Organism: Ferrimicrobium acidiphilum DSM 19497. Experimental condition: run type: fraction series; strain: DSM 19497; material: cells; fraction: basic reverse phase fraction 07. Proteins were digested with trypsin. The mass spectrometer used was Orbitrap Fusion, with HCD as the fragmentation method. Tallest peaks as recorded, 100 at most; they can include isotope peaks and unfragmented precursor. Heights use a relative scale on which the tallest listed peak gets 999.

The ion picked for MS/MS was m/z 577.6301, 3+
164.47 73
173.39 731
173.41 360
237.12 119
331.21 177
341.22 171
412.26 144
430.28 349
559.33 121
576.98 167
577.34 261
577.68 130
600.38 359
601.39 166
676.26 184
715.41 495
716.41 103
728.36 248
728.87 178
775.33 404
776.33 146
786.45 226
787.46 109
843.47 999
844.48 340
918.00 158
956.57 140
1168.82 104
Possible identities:
  MQSEAEVLGADGIVGVR	99%
Elemental formula: C72H123N21O26S; Monoisotopic mass: 1729.8669 Da; Precursor error: +0.9 ppm; Share of listed intensity explained: 57%; Backbone bonds with an ion: 8 of 16; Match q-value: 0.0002; Protein match: Heavy metal-binding domain-containing protein (FEAC_28580, A0A0D8FQK1); Position in protein: 95-111; Taxon: Ferrimicrobium acidiphilum; Precursor neutral mass: 1729.868 Da
Peak annotations: 331.21 -> y(3); 430.28 -> y(4); 600.38 -> y(6); 715.41 -> y(7); 786.45 -> y(8); 843.47 -> y(9); 956.57 -> y(10); 676.26 -> b(6); 775.33 -> b(7); 341.22 -> internal VLGA; 716.41 -> y(7) isotope; 776.33 -> b(7) isotope; 844.48 -> y(9) isotope